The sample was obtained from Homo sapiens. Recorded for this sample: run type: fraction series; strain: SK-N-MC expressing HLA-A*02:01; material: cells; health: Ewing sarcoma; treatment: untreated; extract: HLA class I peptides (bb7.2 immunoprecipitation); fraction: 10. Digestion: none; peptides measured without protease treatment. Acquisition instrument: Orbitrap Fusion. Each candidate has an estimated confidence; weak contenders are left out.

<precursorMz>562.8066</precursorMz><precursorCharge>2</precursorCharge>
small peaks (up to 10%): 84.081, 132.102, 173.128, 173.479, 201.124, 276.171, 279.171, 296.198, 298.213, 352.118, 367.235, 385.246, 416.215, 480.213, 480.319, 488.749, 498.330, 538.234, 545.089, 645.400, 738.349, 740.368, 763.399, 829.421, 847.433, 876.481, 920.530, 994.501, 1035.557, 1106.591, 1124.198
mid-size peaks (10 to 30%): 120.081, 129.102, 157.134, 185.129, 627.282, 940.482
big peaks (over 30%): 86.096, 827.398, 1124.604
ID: ALLSIFKM[Oxidation]DA (almost certain)
Calculated mass: 1123.5947 Da
Error: +3.5 ppm
Share of listed intensity explained: 86%
Bonds covered: 8 of 9
Source protein: Apoptosis inhibitor 5 (API5, Q9BZZ5)
Position in protein: 120-129
Precursor neutral mass: 1123.599 Da
Order not fixed by the main ion series: A1-L2
Labelled peaks:
84.081 immonium K-NH3
86.096 immonium L/I
120.081 immonium F
157.134 a2
173.128 internal-LS-CO
185.129 b2
201.124 internal-LS
276.171 internal-FK
298.213 b3
352.118 y3
367.235 b4-H2O
385.246 b4
416.215 y4-CH4SO
480.213 y4
480.319 b5-H2O
498.330 b5
538.234 internal-FKM[Oxidation]D
627.282 y5
645.400 b6
740.368 y6
763.399 y7-CH4SO
827.398 y7
876.481 y8-CH4SO
920.530 b8
940.482 y8
1035.557 b9
1124.604 parent